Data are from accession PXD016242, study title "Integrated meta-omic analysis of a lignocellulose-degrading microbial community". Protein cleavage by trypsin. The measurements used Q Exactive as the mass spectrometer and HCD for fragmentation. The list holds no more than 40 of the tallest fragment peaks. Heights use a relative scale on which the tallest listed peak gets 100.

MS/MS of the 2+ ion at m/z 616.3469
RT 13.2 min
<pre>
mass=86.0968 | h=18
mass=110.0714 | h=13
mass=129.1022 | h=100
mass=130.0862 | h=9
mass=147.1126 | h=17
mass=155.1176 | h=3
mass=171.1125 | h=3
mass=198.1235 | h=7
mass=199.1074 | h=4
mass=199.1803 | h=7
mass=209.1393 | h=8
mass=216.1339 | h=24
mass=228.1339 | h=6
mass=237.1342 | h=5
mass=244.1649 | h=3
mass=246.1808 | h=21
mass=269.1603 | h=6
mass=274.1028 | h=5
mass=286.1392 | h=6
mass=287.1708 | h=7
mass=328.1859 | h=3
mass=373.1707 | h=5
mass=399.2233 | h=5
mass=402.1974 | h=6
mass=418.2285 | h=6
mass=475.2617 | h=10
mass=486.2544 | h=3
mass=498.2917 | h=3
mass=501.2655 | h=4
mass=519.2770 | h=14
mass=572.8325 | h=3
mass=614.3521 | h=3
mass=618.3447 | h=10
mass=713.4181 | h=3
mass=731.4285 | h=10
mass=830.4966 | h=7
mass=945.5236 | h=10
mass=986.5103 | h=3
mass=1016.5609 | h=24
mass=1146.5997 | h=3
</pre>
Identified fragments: 147.1126 (y1 +K), 246.1808 (y2 +V), 418.2285 (y4 +GD), 519.2770 (y5 +T), 618.3447 (y6 +V), 731.4285 (y7 +L), 830.4966 (y8 +V), 945.5236 (y9 +D), 1016.5609 (y10 +A), 572.8325 (y11++ +K), 216.1339 (b2 +SK), 287.1708 (b3 +A), 402.1974 (b4 +D), 501.2655 (b5 +V), 614.3521 (b6 +L), 713.4181 (b7 +V), 986.5103 (b10 +TGD), 129.1022 (y1-H2O), 130.0862 (y1-NH3), 198.1235 (b2-H2O), 199.1074 (b2-NH3), 269.1603 (b3-H2O), 399.2233 (b8-NH3++), 274.1028 (internal-TGD), 286.1392 (internal-ADV), 328.1859 (internal-DVL), 373.1707 (internal-VTGD), 86.0968 (immonium L/I)
ID: SKADVLVTGDVK (99%)
PTMs: none; Molecular formula: C53H94N14O19; Precursor mass error: -2.2 ppm; Matched intensity: 83%; Backbone bonds with an ion: 10 of 11; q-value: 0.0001; Source protein: GTP cyclohydrolase 1 type 2 homolog (Cthe_0892, A3DDU7); Protein positions: 301-312; Organism: Acetivibrio thermocellus; Measured neutral mass: 1230.679 Da; Order not shown by the fragments: G9-D10